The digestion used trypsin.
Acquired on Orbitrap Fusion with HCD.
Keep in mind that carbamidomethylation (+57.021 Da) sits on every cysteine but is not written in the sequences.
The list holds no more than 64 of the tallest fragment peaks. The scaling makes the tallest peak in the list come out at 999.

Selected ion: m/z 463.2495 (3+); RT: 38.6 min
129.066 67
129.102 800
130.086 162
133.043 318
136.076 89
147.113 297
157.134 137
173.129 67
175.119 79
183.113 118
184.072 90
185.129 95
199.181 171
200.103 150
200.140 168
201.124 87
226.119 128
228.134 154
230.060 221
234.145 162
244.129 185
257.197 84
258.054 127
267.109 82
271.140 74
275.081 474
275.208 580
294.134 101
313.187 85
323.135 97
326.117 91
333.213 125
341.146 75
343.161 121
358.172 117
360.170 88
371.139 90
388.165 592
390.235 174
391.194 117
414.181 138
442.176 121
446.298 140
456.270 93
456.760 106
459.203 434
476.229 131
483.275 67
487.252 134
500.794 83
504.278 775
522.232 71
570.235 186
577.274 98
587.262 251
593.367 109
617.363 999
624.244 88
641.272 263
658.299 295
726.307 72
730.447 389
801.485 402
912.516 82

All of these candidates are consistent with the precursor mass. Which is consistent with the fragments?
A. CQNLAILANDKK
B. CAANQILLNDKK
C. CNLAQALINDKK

C fits best. Matching b and y ions: 6 for A, 7 for B and 13 for C.

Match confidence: confident
Ions assigned:
y1	147.113
y2	275.208
y3	390.235
y4	504.278
y5	617.363
y6	730.447
y7	801.485
y9(2+)	500.794
b2	275.081
b3	388.165
b4	459.203
b5	587.262
b6	658.299
y1-H2O	129.102
y1-NH3	130.086
y2-H2O	257.197
y4-NH3	487.252
y4-NH3(2+)	244.129
y8-NH3	912.516
y8-H2O(2+)	456.270
y8-NH3(2+)	456.760
b2-NH3	258.054
b3-NH3	371.139
b4-NH3	442.176
b5-NH3	570.235
b6-NH3	641.272
a1	133.043
a3	360.170
internal LA-CO	157.134
internal LA	185.129
internal AQ	200.103
internal NL-CO	200.140
internal NL	228.134
internal AQA	271.140
internal LAQ	313.187
internal IND	343.161
internal NDK	358.172